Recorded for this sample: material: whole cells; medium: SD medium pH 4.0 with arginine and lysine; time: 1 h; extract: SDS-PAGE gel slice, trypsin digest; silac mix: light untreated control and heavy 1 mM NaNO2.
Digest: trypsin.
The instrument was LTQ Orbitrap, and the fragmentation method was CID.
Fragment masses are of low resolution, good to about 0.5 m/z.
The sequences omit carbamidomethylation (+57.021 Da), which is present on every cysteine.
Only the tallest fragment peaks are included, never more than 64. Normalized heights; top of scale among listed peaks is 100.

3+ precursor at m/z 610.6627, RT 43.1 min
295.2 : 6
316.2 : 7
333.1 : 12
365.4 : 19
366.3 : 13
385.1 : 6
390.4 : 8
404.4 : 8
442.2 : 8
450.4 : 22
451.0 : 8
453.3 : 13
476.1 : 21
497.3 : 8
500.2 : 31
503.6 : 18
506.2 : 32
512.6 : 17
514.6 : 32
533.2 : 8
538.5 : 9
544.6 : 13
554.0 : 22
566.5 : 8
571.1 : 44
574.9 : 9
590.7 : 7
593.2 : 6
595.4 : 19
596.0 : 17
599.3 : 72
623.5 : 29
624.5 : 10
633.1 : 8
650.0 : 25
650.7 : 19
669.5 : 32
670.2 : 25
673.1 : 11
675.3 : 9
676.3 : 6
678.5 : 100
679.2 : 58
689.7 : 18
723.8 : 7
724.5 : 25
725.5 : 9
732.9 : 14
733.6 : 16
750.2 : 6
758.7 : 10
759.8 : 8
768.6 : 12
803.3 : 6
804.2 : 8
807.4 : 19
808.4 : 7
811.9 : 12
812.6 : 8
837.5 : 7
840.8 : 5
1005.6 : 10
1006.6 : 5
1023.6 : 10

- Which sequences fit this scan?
  K(+4)QDGCTIWLTGLSASGK(+4) [confident]

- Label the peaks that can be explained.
  295.2 = y3, 453.3 = y5, 566.5 = y6, 623.5 = y7, 724.5 = y8, 837.5 = y9, 1023.6 = y10, 512.6 = y10^2, 593.2 = b5, 807.4 = b7, 404.4 = b7^2, 497.3 = b8^2, 554.0 = b9^2, 633.1 = b11^2, 689.7 = b12^2, 732.9 = b13^2, 768.6 = b14^2, 811.9 = b15^2, 595.4 = b10-H2O^2, 624.5 = y7 iso1, 725.5 = y8 iso1, 808.4 = b7 iso1